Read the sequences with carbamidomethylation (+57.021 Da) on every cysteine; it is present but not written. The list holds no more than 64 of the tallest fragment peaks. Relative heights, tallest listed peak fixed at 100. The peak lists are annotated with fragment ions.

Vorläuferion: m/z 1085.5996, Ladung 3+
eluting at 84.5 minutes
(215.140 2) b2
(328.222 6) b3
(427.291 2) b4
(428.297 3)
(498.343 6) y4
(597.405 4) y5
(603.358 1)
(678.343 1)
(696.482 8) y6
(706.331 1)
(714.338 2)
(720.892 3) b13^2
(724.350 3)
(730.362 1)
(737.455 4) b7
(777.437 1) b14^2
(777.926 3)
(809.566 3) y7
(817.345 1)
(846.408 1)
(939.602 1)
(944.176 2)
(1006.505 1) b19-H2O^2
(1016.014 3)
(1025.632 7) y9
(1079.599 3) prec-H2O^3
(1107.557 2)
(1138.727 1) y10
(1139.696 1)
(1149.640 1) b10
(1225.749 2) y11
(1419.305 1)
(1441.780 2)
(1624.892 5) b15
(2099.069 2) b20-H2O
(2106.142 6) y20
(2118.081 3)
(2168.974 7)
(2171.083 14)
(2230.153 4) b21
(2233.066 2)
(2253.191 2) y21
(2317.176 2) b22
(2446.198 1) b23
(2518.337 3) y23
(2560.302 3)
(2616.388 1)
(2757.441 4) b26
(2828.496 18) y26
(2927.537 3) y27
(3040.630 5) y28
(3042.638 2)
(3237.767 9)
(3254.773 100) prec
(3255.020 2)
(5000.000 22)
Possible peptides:
* TILVPNVHQFPGHIACSSASLSEIVVPIIR, 0.50
* TIIVPNVHQFPGHIACSSASLSEIVVPIIR, 0.50
The I/L forms fit the peaks equally well.
Neutral mass: 3253.777 Da

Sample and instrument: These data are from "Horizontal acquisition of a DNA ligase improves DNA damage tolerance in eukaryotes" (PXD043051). The sample derives from Adineta vaga. Sample conditions: material: whole animal soluble protein extract. Proteins were digested with trypsin. Spectra were acquired on timsTOF Pro.